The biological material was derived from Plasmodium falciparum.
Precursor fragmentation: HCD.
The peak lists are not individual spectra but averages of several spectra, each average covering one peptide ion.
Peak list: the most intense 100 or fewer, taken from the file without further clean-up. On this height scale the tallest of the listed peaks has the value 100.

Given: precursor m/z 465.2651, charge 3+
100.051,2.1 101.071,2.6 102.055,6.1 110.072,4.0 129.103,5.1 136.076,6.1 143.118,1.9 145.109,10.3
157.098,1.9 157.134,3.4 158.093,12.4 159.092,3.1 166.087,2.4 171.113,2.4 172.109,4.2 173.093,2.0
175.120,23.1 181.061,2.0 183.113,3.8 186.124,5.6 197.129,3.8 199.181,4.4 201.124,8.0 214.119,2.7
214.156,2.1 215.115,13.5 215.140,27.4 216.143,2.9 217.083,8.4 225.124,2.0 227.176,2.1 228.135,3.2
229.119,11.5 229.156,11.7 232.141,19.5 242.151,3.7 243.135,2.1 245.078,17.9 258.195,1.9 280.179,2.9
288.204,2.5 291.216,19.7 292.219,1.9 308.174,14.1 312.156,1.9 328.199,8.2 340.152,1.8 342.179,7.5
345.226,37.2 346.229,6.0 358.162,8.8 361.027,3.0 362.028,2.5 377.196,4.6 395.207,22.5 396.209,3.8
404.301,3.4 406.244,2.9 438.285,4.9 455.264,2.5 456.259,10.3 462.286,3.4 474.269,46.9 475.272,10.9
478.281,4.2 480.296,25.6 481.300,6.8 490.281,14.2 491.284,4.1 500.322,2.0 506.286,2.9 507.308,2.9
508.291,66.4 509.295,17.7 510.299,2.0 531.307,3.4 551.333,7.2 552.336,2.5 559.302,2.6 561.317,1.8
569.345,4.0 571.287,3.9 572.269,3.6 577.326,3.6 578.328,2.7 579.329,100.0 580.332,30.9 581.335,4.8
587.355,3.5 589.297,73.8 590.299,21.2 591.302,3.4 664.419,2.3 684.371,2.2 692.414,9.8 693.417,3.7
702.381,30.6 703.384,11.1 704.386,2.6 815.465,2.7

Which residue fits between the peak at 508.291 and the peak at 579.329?
Observed difference: 71.038. Matching residue: alanine (A). Residue mass: 71.037.

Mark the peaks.
102.055 E immonium, 136.076 Y immonium, 143.118 int LG-CO, 145.109 cleaved tag, 158.093 y1-NH3+, 171.113 int LG, 175.120 y1+, 183.113 int SL-H2O, 199.181 int IL-CO, 201.124 int SL, 215.115 y2-NH3+, 215.140 int EL-CO, 216.143 int EL-CO isotope, 217.083 int DE-CO, 225.124 int EL-H2O, 227.176 int IL, 229.119 int LD, 232.141 y2+, 243.135 int EL, 245.078 int DE, 280.179 a1+, 308.174 b1+, 328.199 y3-NH3+, 340.152 int LDE-H2O, 345.226 y3+, 346.229 y3+ isotope, 358.162 int LDE, 377.196 b2-H2O+, 395.207 b2+, 396.209 b2+ isotope, 456.259 y4-H2O+, 474.269 y4+, 475.272 y4+ isotope, 480.296 a3+, 481.300 a3+ isotope, 490.281 b3-H2O+, 491.284 b3-H2O+ isotope, 508.291 b3+, 509.295 b3+ isotope, 510.299 b3+ 2nd isotope, 551.333 a4+, 552.336 a4+ isotope, 561.317 b4-H2O+, 571.287 y5-H2O+, 572.269 y5-NH3+, 579.329 b4+, 580.332 b4+ isotope, 581.335 b4+ 2nd isotope, 589.297 y5+, 590.299 y5+ isotope, 591.302 y5+ 2nd isotope, 664.419 a5+, 684.371 y6-H2O+, 692.414 b5+, 693.417 b5+ isotope, 702.381 y6+, 703.384 y6+ isotope, 704.386 y6+ 2nd isotope, 815.465 y7+

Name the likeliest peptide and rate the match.
(+144.10)-YSLAILDELGR (confidence 99%)

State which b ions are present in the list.
b1, b2, b3, b4 and b5.